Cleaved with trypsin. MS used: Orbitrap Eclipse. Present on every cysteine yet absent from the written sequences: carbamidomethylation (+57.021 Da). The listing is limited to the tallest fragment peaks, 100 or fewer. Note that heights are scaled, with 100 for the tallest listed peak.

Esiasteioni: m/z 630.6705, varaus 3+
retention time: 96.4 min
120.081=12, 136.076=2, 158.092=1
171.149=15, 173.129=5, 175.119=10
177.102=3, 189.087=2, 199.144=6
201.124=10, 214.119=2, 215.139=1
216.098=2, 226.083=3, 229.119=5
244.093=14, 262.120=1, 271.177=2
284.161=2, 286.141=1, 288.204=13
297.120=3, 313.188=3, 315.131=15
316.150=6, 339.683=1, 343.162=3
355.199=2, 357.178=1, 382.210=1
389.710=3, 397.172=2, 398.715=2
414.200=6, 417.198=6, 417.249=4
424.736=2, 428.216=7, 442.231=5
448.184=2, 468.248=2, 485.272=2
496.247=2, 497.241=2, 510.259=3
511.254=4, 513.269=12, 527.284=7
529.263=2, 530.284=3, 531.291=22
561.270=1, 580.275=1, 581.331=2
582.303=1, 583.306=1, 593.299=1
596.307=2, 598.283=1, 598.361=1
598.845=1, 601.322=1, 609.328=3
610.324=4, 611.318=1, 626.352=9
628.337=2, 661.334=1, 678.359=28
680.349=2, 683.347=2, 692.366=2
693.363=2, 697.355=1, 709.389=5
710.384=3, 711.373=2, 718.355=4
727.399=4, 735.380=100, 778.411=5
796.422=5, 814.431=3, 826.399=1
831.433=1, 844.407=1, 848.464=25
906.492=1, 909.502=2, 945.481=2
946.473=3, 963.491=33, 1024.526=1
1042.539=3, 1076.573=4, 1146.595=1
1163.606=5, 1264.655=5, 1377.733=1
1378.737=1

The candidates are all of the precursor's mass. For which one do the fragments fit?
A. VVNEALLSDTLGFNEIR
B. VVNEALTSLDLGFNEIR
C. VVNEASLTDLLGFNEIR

VVNEALTSLDLGFNEIR, candidate B. b and y ions matched: 17 for A, 23 for B and 17 for C.

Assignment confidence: near certain, 99%
Fragment ions:
  120.081 F immonium
  158.092 y1-17
  171.149 a2
  173.129 int. SL-28
  175.119 y1
  189.087 int. TS
  199.144 b2
  201.124 int. SL
  214.119 int. VN
  215.139 int. LT
  216.098 int. NE-28
  226.083 int. NE-18
  229.119 int. LD
  244.093 int. NE
  262.120 int. FN
  271.177 y2-17
  286.141 int. DLG
  288.204 y2
  297.120 int. NEA-18
  313.188 b3
  315.131 int. NEA
  316.150 int. SLD
  339.683 y5^2
  343.162 int. VNE
  357.178 int. NEI
  414.200 int. VNEA
  417.198 int. TSLD
  417.249 y3
  424.736 y7^2
  428.216 int. NEAL
  442.231 b4
  448.184 int. GFNE
  485.272 a5
  513.269 b5
  531.291 y4
  582.303 y10^2
  598.361 a6
  609.328 b6-17
  626.352 b6
  661.334 y5-17
  678.359 y5
  709.389 b7-18
  718.355 y6-17
  727.399 b7
  735.380 y6
  796.422 b8-18
  814.431 b8
  831.433 y7-17
  848.464 y7
  909.502 b9-18
  945.481 y8-18
  946.473 y8-17
  963.491 y8
  1024.526 b10-18
  1042.539 b10
  1076.573 y9
  1163.606 y10
  1264.655 y11
  1377.733 y12
  1378.737 y12 iso1